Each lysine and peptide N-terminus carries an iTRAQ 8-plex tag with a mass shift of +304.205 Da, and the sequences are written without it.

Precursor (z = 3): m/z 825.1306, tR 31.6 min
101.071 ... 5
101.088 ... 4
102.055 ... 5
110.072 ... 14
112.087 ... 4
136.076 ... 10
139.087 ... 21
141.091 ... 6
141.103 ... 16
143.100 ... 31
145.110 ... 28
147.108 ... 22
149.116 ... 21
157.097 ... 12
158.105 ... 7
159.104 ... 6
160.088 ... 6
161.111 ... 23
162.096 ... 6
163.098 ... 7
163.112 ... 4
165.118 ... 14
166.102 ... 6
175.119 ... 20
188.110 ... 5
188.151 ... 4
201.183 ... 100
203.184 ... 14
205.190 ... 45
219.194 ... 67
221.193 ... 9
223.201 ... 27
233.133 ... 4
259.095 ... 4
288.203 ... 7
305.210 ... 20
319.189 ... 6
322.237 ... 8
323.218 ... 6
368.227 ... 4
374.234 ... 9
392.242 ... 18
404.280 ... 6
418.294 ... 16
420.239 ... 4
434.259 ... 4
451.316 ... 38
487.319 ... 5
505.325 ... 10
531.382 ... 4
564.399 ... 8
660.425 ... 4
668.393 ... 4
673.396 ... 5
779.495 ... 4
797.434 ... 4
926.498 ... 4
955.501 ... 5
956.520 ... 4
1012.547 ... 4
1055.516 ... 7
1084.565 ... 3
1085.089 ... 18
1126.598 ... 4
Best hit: SIYEEELRELQSQIK, 0.90
Monoisotopic mass: 2472.3685 Da | Order taken from the database: L7-Q11, S12-Q13
Peak identities:
y1: 451.316
cleaved tag: 305.210
b1: 392.242
b2: 505.325
Y immonium: 136.076
y2: 564.399
b6: 1055.516
Q immonium: 101.071
E immonium: 102.055
b2-18: 487.319
b13^2: 955.501
R-17 immonium: 112.087
y4: 779.495
b3: 668.393
b4: 797.434

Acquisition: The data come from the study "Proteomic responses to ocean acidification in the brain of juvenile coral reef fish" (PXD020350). Species: Acanthochromis polyacanthus. Experimental condition: material: whole brain; time: juvenile, 5 weeks old; extract: protein, tryptic peptides, SCX fractionated; mixed channels: control and elevated CO2 (short-term, long-term, inter-generational) for sensitive and tolerant parental phenotypes. Digestion enzyme: trypsin. Spectra were acquired on Q Exactive HF.